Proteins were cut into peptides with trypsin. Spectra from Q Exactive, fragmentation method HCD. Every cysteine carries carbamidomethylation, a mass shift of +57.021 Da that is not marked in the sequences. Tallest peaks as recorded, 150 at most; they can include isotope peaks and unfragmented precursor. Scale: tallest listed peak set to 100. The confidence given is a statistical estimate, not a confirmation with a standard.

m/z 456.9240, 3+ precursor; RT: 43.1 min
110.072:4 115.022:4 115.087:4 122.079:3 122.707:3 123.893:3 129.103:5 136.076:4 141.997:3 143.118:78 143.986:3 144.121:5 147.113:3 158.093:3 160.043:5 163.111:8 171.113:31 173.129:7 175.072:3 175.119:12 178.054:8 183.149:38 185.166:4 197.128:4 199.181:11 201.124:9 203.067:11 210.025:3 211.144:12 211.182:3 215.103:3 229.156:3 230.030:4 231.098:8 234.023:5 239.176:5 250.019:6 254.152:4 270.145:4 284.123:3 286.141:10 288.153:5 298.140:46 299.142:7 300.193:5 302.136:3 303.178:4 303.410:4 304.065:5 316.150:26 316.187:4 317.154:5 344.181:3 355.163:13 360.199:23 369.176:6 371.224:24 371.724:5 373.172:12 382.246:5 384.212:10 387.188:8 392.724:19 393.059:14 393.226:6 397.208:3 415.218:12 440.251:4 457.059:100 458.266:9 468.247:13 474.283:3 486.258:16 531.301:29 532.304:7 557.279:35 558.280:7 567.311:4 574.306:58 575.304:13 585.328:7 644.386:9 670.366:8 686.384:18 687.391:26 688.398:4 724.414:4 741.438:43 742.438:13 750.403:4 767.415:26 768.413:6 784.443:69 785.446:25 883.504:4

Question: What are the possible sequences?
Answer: AVDSLVPIGR[Deamidated]GQR (very likely)

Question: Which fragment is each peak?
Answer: 175.119 = y1, 303.178 = y2, 360.199 = y3, 574.306 = y5, 687.391 = y6, 784.443 = y7, 392.724 = y7(2+), 883.504 = y8, 171.113 = b2, 286.141 = b3, 373.172 = b4, 486.258 = b5, 585.328 = b6, 158.093 = y1-NH3, 557.279 = y5-NH3, 670.366 = y6-NH3, 767.415 = y7-NH3, 384.212 = y7-NH3(2+), 355.163 = b4-H2O, 468.247 = b5-H2O, 567.311 = b6-H2O, 143.118 = a2, 173.129 = internal SL-CO, 175.072 = internal DS-CO, 183.149 = internal PI-CO, 197.128 = internal VP, 201.124 = internal SL, 203.067 = internal DS, 211.144 = internal PI, 215.103 = internal VD, 284.123 = internal VDS-H2O, 298.140 = internal DSL-H2O, 300.193 = internal SLV, 302.136 = internal VDS, 316.150 = internal DSL, 415.218 = internal VDSL, 144.121 = a2 M+1, 299.142 = internal DSL-H2O M+1, 317.154 = internal DSL M+1, 393.226 = y7(2+) M+1, 558.280 = y5-NH3 M+1, 575.304 = y5 M+1, 688.398 = y6 M+1, 768.413 = y7-NH3 M+1, 785.446 = y7 M+1

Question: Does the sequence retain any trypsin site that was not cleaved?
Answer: None.

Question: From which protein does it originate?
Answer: ATP synthase F(1) complex subunit alpha, mitochondrial (ATP5F1A, P25705), residues 195 to 207.